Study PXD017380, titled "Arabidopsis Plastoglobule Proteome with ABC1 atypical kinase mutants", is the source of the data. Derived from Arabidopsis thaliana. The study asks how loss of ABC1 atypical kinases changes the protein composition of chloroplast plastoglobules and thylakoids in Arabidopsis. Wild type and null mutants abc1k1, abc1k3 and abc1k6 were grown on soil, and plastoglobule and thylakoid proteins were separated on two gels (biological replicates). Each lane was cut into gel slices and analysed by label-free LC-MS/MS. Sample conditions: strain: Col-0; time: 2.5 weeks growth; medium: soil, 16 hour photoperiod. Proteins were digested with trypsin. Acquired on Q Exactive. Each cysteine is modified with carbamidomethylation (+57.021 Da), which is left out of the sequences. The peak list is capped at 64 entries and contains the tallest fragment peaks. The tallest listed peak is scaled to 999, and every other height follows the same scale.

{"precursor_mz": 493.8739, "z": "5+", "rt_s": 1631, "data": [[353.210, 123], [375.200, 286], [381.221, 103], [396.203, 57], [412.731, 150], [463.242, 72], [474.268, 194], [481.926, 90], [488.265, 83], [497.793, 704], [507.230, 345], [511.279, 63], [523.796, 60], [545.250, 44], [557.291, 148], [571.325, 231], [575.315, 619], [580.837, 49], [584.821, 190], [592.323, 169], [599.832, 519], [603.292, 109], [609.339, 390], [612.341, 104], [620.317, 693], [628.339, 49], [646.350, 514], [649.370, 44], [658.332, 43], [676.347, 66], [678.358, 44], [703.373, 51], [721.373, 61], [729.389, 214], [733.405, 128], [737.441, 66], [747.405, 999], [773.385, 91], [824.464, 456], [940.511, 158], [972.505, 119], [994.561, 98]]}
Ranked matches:
  DIKEATDKPVAVGFGISKPEHVK, probability 0.90
PTMs: none
Chemical formula: C111H181N29O34
Measured neutral mass: 2464.333 Da
Stretches of unproven order: D1-A5, D7-A11, G15-I16, P19-K23
Explained peaks: y5 = 609.34; y6 +K = 737.44; y7 +S = 824.46; y7++ = 412.73; y9 +GI = 994.56; y9++ = 497.79; y10++ +F = 571.33; y10+++ = 381.22; y11++ +G = 599.83; y12++ +V = 649.37; b5 = 557.29; b6 +T = 658.33; b11++ = 584.82